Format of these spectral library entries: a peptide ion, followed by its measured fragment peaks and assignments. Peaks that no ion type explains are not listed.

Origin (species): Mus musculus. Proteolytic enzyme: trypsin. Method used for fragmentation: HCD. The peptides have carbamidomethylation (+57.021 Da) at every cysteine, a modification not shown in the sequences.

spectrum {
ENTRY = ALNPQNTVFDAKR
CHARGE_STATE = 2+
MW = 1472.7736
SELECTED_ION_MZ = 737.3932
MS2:
1175.612 = 1.00 [y10+]
588.303 = 0.86 [y10++]
120.081 = 0.71 [F immonium]
950.506 = 0.67 [y8+]
157.134 = 0.41 [a2+]
185.128 = 0.33 [b2+]
226.118 = 0.30 [PQ internal]
636.342 = 0.30 [y5+]
836.460 = 0.27 [y7+]
374.253 = 0.26 [y3+]
175.119 = 0.22 [y1+]
735.415 = 0.19 [y6+]
579.805 = 0.16 [y10-NH3++]
340.162 = 0.15 [NPQ internal]
299.173 = 0.12 [b3+]
636.819 = 0.12 [y11-NH3++]
645.331 = 0.12 [y11++]
243.109 = 0.12 [QN internal]
1078.550 = 0.12 [y9+]
933.479 = 0.11 [y8-NH3+]
579.305 = 0.10 [y10-H2O++]
1289.657 = 0.09 [y11+]
228.135 = 0.09 [LN internal]
212.104 = 0.08 [NP internal]
531.269 = 0.06 [y9-NH3++]
}
Reliability: 99%